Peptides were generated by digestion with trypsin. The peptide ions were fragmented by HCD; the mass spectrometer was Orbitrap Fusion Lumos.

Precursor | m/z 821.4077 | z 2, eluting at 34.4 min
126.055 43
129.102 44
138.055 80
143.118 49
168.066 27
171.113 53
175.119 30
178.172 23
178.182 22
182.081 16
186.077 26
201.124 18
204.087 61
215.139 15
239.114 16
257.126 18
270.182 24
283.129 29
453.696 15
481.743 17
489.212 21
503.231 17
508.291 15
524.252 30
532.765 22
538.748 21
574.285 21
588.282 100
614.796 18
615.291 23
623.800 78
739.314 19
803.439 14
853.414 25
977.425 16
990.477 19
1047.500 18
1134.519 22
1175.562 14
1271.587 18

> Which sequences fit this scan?
AVVTHSSGNHGQALTY [99%]

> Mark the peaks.
143.118 is a2, 171.113 is b2, 182.081 is y1, 201.124 is int. VT, 215.139 is int. LT, 239.114 is int. TH, 257.126 is int. GQA, 270.182 is b3, 283.129 is y2, 508.291 is b5, 524.252 is b11^2+, 588.282 is b12^2+, 614.796 is b13-H2O^2+, 615.291 is b13-NH3^2+, 623.800 is b13^2+, 853.414 is b9, 990.477 is b10, 1047.500 is b11, 1134.519 is y11, 1175.562 is b12, 1271.587 is y12